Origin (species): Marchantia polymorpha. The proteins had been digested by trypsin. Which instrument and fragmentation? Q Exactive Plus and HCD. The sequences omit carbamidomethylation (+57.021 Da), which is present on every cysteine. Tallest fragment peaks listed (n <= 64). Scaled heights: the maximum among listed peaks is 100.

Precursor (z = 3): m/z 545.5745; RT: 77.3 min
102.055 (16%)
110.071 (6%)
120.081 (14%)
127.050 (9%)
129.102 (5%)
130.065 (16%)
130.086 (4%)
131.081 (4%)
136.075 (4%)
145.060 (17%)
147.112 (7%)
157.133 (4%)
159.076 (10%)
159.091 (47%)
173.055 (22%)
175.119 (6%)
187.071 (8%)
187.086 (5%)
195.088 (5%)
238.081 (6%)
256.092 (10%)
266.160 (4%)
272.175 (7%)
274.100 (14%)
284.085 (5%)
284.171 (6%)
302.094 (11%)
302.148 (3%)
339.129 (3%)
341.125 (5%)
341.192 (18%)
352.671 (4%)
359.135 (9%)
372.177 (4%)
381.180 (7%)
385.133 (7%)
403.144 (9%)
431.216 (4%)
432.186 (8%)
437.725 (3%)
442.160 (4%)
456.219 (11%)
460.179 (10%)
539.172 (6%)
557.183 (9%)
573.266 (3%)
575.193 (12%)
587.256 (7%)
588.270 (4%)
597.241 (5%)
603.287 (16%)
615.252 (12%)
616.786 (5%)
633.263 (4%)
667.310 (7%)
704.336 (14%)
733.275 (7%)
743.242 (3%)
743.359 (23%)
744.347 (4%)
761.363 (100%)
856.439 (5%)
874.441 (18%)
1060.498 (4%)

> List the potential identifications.
N(+0.98)GETGDWIGTFDGHK 98%

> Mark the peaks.
Imm-E at 102.055; Imm-H at 110.071; Imm-F at 120.081; y1-H2O at 129.102; y1-NH3 at 130.086; internal TG-CO at 131.081; a2 at 145.060; y1 at 147.112; internal TG at 159.076; Imm-W at 159.091; b2 at 173.055; internal GE at 187.071; internal GH at 195.088; y2-H2O at 266.160; a3 at 274.100; b3-H2O at 284.085; y2 at 284.171; b3 at 302.094; y5++ at 302.148; y3 at 341.192; y6++ at 352.671; internal GDW at 359.135; y7-H2O++ at 372.177; y7++ at 381.180; b4-H2O at 385.133; b4 at 403.144; y8++ at 437.725; b5-H2O at 442.160; y4 at 456.219; internal TGDW at 460.179; b6-H2O at 557.183; b6 at 575.193; y5 at 603.287; y11++ at 616.786; y12++ at 667.310; y6 at 704.336; y7 at 761.363; y8 at 874.441

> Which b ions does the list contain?
b2, b3, b4 and b6.

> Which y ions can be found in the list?
y1, y2, y3, y4, y5, y6, y7, y8, y11 and y12.

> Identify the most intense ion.
The peak at m/z 761.363 belongs to y7, i.e. the last 7 residues (GTFDGHK), charge 1+.